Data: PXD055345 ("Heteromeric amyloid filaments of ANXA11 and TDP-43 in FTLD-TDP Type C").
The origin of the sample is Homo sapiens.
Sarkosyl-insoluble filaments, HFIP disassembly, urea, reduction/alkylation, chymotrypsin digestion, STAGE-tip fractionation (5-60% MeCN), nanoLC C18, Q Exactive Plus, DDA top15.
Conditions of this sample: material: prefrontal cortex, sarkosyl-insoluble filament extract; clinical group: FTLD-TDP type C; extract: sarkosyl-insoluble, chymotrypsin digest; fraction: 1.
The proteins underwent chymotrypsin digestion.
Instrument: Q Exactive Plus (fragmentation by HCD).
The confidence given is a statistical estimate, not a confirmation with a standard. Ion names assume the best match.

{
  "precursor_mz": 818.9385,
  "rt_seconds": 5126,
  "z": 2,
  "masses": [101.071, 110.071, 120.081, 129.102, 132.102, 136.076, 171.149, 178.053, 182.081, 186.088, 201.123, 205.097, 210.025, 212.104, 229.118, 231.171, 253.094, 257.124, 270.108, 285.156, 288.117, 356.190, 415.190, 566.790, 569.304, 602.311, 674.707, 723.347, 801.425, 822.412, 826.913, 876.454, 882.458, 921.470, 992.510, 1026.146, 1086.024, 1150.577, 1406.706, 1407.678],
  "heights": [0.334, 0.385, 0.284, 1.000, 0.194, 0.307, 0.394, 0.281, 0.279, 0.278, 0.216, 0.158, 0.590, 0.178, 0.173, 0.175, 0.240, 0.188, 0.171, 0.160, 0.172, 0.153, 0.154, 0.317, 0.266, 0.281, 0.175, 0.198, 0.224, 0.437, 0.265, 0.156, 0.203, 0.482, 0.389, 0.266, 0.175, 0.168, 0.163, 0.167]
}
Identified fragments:
132.102	y1+ +L
231.171	y2+ +V
723.347	b6+
822.412	b7+ +V
921.470	b8+ +V
992.510	b9+ +A
1150.577	b11+ +GT
1406.706	b14+ +AGQ
566.790	b11-H2O++
602.311	b12-H2O++
257.124	int AGQ
285.156	int GQV
356.190	int AGQV
101.071	imm Q
136.076	imm Y
Candidates:
- KYTAQMVVAGTAGQVL - 90%
Formula: C72H121N19O22S | Theoretical neutral mass: 1635.8654 Da | Bond coverage: 7 of 15 | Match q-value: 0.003 | Cleavage: one end was not made by the enzyme